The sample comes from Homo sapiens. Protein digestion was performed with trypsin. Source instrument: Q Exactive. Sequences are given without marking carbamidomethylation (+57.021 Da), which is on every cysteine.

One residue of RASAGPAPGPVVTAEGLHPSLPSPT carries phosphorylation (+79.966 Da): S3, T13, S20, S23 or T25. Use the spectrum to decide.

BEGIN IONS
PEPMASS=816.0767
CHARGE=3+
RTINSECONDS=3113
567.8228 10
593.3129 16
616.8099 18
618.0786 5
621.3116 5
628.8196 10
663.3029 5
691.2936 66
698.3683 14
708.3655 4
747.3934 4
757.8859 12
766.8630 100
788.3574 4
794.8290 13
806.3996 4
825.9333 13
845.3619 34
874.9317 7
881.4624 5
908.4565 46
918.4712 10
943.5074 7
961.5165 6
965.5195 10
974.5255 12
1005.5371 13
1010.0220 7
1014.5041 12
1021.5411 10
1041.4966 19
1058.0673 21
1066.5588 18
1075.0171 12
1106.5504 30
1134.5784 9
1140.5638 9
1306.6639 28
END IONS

RAS(ph)AGPAPGPVVTAEGLHPSLPSPT, modified at S3. b7 at 691.2936, b9 at 845.3619 and y13 at 1306.6639 can be explained by S3 but not by T13. Localization to S3 is in line with b7 at 691.2936, b9 at 845.3619 and y13 at 1306.6639; localization to S20 is not. For b7 at 691.2936, b9 at 845.3619 and y13 at 1306.6639, S3 gives a match and placement on S23 gives none.

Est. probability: 99%
Annotation: 593.3129 is b7-H3PO4; 621.3116 is b13++; 663.3029 is a7; 691.2936 is b7; 698.3683 is y7; 747.3934 is b9-H3PO4; 788.3574 is b8; 806.3996 is b17++; 825.9333 is b18-H3PO4++; 845.3619 is b9; 874.9317 is b18++; 943.5074 is b11-H3PO4; 974.5255 is b21-H3PO4++; 1005.5371 is y10; 1014.5041 is b21-H2O++; 1041.4966 is b11; 1066.5588 is b23-H3PO4++; 1106.5504 is b23-H2O++; 1134.5784 is y11; 1140.5638 is b12; 1306.6639 is y13